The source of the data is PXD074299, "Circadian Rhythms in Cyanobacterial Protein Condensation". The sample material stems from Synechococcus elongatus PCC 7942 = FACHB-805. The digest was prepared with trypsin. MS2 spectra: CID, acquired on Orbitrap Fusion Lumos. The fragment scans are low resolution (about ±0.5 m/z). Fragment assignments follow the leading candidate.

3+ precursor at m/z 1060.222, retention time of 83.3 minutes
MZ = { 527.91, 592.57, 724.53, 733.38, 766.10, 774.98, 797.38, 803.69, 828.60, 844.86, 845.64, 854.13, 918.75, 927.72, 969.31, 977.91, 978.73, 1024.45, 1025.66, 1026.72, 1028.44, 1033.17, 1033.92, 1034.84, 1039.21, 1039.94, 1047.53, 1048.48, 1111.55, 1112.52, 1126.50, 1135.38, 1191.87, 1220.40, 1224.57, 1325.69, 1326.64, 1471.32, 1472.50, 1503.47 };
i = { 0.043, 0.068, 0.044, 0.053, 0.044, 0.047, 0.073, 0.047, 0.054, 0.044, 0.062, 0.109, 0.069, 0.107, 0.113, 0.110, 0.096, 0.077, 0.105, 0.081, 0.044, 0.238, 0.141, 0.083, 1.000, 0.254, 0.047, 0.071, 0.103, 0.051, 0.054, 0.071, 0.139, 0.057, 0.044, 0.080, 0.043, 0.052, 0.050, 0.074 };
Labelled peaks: 527.91 (b5^2), 592.57 (b6^2), 724.53 (b8^2), 774.98 (b9^2), 797.38 (y7), 803.69 (b10^2), 828.60 (b3), 854.13 (b11^2), 927.72 (b12^2), 969.31 (b13-H2O^2), 977.91 (b13^2), 1024.45 (y9), 1025.66 (b14-H2O^2), 1111.55 (y10), 1112.52 (y10+i), 1135.38 (b16^2), 1191.87 (b17^2), 1220.40 (b18^2), 1224.57 (y11), 1325.69 (y12), 1326.64 (y12+i)
Shortlist:
1. (+229.16)-QLK(+229.16)PEEYTTGTFTLSNLGM(+15.99)FGVDR, 0.99
Modifications: a TMT 6/10/11-plex tag on the N-terminus, a TMT 6/10/11-plex tag on K3 and oxidation on M19
Formula: C136[13C]8H226N32[15N]2O44S
Theoretical neutral mass: 3177.6422 Da
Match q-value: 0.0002
Observed mass: 3177.644 Da
Stretches of unproven order: Q1-K3, P4-E5, Y7-T8, M19-R24